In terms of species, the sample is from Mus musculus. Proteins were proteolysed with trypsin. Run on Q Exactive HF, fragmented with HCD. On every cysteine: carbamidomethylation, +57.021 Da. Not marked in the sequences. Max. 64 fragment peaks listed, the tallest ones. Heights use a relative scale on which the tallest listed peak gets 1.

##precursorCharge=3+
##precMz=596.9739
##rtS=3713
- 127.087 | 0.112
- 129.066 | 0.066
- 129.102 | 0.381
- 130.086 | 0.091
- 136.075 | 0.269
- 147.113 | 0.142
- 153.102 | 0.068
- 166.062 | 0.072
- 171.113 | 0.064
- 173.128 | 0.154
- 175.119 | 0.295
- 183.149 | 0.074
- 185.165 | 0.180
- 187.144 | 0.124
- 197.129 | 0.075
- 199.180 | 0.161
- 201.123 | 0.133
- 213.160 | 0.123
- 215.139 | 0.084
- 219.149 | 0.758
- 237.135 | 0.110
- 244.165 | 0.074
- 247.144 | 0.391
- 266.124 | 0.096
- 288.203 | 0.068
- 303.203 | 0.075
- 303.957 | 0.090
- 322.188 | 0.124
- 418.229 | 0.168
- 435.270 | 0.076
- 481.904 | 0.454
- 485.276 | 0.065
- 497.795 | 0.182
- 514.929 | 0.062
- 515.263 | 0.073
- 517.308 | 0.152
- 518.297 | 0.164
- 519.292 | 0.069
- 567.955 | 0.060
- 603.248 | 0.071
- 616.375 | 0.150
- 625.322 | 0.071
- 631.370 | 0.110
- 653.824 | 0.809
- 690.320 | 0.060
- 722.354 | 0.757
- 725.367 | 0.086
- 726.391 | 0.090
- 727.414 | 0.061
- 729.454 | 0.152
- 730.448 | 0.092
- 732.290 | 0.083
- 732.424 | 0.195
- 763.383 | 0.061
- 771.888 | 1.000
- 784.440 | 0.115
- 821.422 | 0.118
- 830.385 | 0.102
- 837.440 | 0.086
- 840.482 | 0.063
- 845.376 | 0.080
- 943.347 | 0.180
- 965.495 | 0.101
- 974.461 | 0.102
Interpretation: FVVHGLTTGEQYIFR with a sodium ion in place of a proton (+21.982 Da) (unlocalised) (0.90)
Protein match: Myomesin 2 (Myom2, Q14BI5)
Location: 669-683
Species: Mus musculus
Explained peaks: 175.12 y(1), 322.19 y(2), 435.27 y(3), 726.39 y(5), 653.82 y(11)^2+, 722.35 y(12)^2+, 481.90 y(12)^3+, 771.89 y(13)^2+, 514.93 y(13)^3+, 821.42 y(14)^2+, 247.14 b(2), 725.37 b(13)-18^2+, 219.15 a(2), 171.11 internal GL, 187.14 internal LT-28, 197.13 internal LT-18, 215.14 internal LT, 237.14 internal VH, 136.08 imm Y, 515.26 y(13)^3+ M+1